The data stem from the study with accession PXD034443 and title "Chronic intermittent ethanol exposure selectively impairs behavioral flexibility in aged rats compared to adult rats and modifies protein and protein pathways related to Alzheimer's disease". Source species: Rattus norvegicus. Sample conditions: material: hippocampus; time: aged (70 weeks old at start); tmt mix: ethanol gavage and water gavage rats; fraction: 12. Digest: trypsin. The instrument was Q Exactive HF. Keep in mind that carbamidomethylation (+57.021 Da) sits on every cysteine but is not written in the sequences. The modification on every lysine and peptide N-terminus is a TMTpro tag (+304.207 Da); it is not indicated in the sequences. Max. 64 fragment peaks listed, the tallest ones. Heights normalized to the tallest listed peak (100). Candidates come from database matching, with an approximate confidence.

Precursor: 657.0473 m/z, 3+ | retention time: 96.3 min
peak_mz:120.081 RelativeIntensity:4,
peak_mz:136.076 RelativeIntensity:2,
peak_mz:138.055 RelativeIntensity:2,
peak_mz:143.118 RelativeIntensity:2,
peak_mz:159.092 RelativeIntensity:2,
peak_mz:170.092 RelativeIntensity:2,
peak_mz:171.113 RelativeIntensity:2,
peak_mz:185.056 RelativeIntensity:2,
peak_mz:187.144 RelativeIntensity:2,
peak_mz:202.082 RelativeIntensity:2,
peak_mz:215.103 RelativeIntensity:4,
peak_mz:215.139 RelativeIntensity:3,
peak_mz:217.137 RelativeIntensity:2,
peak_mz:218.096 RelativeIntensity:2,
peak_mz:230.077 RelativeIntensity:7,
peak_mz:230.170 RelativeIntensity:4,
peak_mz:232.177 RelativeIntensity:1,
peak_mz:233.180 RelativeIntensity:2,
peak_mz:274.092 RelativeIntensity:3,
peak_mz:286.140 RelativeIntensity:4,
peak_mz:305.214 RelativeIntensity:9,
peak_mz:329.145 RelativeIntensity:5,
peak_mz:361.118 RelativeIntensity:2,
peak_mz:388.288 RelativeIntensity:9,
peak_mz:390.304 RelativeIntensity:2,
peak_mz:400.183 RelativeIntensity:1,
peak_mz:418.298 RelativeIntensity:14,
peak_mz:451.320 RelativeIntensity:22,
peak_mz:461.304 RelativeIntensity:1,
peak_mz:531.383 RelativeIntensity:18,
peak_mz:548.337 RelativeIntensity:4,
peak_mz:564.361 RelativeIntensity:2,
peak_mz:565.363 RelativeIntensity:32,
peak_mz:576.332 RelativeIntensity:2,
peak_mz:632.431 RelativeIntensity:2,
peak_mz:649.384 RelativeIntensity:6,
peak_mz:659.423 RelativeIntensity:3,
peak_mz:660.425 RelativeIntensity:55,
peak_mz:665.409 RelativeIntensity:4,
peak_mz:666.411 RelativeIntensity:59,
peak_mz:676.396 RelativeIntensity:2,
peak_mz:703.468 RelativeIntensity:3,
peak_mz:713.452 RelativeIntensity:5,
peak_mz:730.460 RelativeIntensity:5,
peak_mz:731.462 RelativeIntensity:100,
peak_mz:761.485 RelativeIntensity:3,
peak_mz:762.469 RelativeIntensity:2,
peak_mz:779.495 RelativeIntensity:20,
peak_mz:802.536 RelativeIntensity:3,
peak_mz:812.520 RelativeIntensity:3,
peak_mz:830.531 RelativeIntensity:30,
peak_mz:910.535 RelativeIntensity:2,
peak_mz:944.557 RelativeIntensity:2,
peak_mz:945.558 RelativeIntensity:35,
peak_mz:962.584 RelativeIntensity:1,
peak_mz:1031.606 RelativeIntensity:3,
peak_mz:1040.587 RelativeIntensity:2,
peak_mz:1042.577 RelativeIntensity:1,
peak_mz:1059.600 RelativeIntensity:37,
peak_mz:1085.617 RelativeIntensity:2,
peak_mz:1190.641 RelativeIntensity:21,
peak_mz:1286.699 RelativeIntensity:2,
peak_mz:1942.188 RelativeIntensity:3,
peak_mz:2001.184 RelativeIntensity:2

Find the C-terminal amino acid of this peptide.
It is lysine (K).

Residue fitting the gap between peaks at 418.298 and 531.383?
A difference of 113.085 is observed; it matches leucine or isoleucine (L/I), residue mass 113.084.

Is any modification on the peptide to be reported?
No, none to report.

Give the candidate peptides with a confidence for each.
1. LIEAVDNMLTNK (prob. 0.99)

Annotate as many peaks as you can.
143.118 internal AV-28
171.113 internal AV
187.144 internal LT-28
202.082 internal DN-28
215.103 internal VD
215.139 internal LT
230.077 internal DN
286.140 internal AVD
305.214 whole tag
329.145 internal VDN
361.118 internal DNM
390.304 a1
400.183 internal AVDN
418.298 b1
451.320 y1
531.383 b2
548.337 y2-17
565.363 y2
632.431 a3
649.384 y3-17
660.425 b3
666.411 y3
703.468 a4
713.452 b4-18
731.462 b4
761.485 y4-18
762.469 y4-17
779.495 y4
802.536 a5
812.520 b5-18
830.531 b5
910.535 y5
945.558 b6
1031.606 a7
1042.577 b7-17
1059.600 b7
1190.641 b8
1286.699 b9-17

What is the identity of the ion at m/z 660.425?
The peak at m/z 660.425 is the ion b3, which here means the first 3 residues (LIE), charge 1+.

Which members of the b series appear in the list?
b1, b2, b3, b4, b5, b6, b7 and b8.

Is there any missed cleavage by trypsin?
There are none.